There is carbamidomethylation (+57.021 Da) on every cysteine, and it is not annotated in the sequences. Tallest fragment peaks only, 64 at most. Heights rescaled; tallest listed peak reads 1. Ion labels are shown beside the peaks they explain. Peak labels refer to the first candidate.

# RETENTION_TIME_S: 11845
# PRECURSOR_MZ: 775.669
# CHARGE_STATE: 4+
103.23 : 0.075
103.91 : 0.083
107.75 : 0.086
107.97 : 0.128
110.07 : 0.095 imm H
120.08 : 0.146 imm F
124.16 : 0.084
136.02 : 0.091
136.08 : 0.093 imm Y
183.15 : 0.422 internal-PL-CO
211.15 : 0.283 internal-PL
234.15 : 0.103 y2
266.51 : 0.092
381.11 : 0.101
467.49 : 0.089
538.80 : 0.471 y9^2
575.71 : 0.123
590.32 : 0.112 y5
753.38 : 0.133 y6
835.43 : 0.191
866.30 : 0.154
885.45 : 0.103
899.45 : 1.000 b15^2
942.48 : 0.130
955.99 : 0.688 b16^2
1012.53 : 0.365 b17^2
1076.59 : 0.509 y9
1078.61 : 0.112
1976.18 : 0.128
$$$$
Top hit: FRVVSLDENFHPLNELIPLLYIQDSK
Confidence in the match: 60%
Neutral mass: 3098.647 Da

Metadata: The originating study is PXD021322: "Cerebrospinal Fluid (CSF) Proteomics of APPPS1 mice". The sample under study is from Mus musculus. Sample conditions: material: cerebrospinal fluid; time: adult. The protease used was trypsin. Measured on Q Exactive (HCD).